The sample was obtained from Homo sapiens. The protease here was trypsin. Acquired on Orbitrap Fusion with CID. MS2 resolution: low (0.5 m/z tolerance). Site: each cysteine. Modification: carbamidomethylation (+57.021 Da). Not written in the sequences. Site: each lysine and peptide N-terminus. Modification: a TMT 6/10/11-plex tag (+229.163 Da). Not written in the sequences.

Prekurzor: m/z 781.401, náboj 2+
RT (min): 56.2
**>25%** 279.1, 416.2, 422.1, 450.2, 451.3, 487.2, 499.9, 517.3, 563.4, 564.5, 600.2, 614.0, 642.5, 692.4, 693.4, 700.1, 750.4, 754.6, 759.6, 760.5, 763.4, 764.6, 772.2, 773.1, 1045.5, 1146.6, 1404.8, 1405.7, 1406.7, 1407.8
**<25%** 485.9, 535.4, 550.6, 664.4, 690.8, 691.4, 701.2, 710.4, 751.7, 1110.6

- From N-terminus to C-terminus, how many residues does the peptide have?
  12 residues.

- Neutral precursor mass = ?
  1560.787 Da; that is (m/z − 1.00728) times 2.

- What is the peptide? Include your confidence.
  1. GETPRVEEVGPY	almost certain, 98%

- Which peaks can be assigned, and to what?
  y2 at 279.1; b2 at 416.2; b7(2+) at 499.9; b3 at 517.3; b8(2+) or y5 at 564.5; b9(2+) at 614.0; b10(2+) at 642.5; p-H2O(2+) at 772.2; y9 at 1045.5; b8-NH3 at 1110.6; y10 at 1146.6